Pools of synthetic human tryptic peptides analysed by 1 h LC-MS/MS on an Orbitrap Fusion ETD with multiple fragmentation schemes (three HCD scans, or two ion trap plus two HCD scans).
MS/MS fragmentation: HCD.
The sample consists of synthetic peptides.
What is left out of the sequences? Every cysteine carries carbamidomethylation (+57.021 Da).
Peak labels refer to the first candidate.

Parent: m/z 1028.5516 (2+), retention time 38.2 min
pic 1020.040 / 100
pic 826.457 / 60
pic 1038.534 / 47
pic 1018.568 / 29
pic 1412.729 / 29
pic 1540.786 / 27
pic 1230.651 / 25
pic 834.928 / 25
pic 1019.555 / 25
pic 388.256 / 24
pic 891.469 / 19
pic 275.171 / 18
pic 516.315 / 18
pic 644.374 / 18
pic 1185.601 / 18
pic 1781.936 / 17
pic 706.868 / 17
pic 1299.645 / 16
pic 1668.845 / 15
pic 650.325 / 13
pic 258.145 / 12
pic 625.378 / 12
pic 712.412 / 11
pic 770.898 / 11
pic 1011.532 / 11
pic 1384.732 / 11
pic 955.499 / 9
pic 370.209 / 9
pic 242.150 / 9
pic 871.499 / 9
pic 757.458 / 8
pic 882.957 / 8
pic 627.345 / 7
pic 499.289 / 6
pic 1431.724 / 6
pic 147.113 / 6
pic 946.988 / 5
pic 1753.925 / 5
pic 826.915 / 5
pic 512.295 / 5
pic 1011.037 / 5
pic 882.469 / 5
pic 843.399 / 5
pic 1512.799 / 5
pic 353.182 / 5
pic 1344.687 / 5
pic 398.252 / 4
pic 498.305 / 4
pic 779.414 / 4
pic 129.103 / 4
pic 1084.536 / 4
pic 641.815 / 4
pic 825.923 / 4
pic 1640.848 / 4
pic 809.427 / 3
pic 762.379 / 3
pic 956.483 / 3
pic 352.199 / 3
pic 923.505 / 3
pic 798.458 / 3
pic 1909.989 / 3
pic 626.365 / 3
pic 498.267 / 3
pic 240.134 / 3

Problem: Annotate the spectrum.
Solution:
147.11	y1 +K
275.17	y2 +Q
388.26	y3 +L
516.32	y4 +Q
644.37	y5 +Q
757.46	y6 +I
871.50	y7 +N
1018.57	y8 +F
1230.65	y10 +PD
1344.69	y11 +N
1431.72	y12 +S
398.25	b3 +RQL
512.30	b4 +N
625.38	b5 +L
712.41	b6 +S
826.46	b7 +N
923.51	b8 +P
1038.53	b9 +D
1185.60	b10 +F
1299.65	b11 +N
650.33	b11^2
1412.73	b12 +I
706.87	b12^2
1540.79	b13 +Q
770.90	b13^2
1668.85	b14 +Q
834.93	b14^2
1781.94	b15 +L
891.47	b15^2
1909.99	b16 +Q
955.50	b16^2
129.10	y1-18
258.15	y2-17
498.31	y4-18
499.29	y4-17
627.35	y5-17
1640.85	y14-18
1753.93	y15-18
809.43	b7-17
641.82	b11-17^2
762.38	b13-17^2
825.92	b14-18^2
882.47	b15-18^2
882.96	b15-17^2
946.99	b16-17^2
798.46	a7
1384.73	a12
1512.80	a13
1019.56	p-18^2
1020.04	p-17^2
242.15	internal-QL
370.21	internal-IQQ
498.27	internal-QQLQ

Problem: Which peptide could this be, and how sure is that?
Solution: RQLNLSNPDFNIQQLQK
Match confidence: confident